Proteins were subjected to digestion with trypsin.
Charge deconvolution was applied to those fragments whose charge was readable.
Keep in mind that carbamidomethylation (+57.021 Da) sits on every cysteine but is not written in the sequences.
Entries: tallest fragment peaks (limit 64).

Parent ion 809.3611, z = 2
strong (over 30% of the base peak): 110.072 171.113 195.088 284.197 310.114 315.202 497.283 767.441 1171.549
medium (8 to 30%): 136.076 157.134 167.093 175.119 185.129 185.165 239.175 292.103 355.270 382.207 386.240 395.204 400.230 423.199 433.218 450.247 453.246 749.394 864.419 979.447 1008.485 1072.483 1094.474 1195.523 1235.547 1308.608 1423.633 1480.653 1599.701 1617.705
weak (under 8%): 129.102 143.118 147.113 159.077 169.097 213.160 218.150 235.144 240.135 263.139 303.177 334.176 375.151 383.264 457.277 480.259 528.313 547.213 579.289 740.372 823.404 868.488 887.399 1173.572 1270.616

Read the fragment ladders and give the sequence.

Given a precursor m/z of 809.3611 and a charge of 2+, the neutral mass equals 1616.708 Da.

The y ladder begins at 19.018 (water plus a proton) and is read from the C-terminus:
y1 175.119: +156.101 = R
y ion 303.177: +128.058 = a gap that could be Q, or A + G
y ion 450.247: +147.070 = F
y ion 579.289: +129.042 = E
y ion 749.394: +170.105 = a gap that could be A + V, or G + L/I
y ion 864.419: +115.025 = D
y ion 979.447: +115.028 = D
y ion 1094.474: +115.027 = D
y ion 1195.523: +101.049 = T
y ion 1308.608: +113.085 = L/I
y ion 1423.633: +115.025 = D
y ion 1480.653: +57.020 = G
Difference between MH+ and the last y ion: 137.06 = H

b series, read from the N-terminus, beginning at a proton (1.007):
b2 195.088: +194.081 = a gap that could be G + H
b3 310.114: +115.026 = D
b4 423.199: +113.085 = L/I

The steps fix HGDLTDDD{170.105}EF{128.058}R, where a mass stands for residues that they leave open. I and L are not distinguished.

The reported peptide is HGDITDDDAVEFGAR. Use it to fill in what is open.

170.105 Da is AV, whose residues add up to 170.106.
128.058 Da is GA, whose residues add up to 128.059.
Its calculated mass is 1616.707 Da, and the precursor gives 1616.708.

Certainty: 99%
Fragment matches: 110.072 H immonium; 143.118 internal AV-CO; 167.093 a2; 171.113 internal AV; 175.119 y1; 195.088 b2; 292.103 b3-H2O; 303.177 y3; 310.114 b3; 395.204 a4; 423.199 b4; 433.218 y4-NH3; 450.247 y4; 579.289 y5; 749.394 y7; 864.419 y8; 979.447 y9; 1094.474 y10; 1195.523 y11; 1308.608 y12; 1423.633 y13; 1480.653 y14; 1617.705 prec